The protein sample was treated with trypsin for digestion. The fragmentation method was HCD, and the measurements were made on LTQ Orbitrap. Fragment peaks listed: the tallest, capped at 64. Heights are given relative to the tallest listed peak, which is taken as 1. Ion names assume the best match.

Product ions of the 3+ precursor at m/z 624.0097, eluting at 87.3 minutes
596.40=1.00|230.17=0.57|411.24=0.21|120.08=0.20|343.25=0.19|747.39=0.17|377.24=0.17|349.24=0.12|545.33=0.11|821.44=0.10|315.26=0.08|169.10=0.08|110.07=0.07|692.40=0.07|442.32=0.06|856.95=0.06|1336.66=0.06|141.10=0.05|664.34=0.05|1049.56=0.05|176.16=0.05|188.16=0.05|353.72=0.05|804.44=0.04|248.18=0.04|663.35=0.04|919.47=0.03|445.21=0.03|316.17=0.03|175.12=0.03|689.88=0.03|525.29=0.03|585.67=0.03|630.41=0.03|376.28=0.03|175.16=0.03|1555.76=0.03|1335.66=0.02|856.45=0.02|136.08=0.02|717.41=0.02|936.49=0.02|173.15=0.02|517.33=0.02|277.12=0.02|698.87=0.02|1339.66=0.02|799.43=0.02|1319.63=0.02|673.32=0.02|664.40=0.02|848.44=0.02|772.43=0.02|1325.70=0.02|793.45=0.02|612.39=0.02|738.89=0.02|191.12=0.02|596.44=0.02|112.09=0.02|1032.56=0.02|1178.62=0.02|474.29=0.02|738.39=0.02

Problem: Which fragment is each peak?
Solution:
imm R-NH3: 112.09
imm F: 120.08
cleaved tag: 230.17
int(PAF): 316.17
a1: 349.24
b1: 377.24
y5²⁺: 411.24
int(PAFE): 445.21
b2: 474.29
a3: 517.33
y7²⁺: 525.29
b3: 545.33
y9²⁺: 663.35
a4: 664.40
int(PAFELD): 673.32
b4: 692.40
y10²⁺: 698.87
y4-NH3: 717.41
y11-H2O²⁺: 738.39
y11-NH3²⁺: 738.89
y11²⁺: 747.39
a5: 793.45
y5-NH3: 804.44
b5: 821.44
y6-NH3: 919.47
y6: 936.49
y7-NH3: 1032.56
b7: 1049.56
y8: 1178.62
y9: 1325.70

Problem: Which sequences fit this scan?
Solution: (+229.16)-FPAFELDSSK(+229.16)RD [confident, 99%]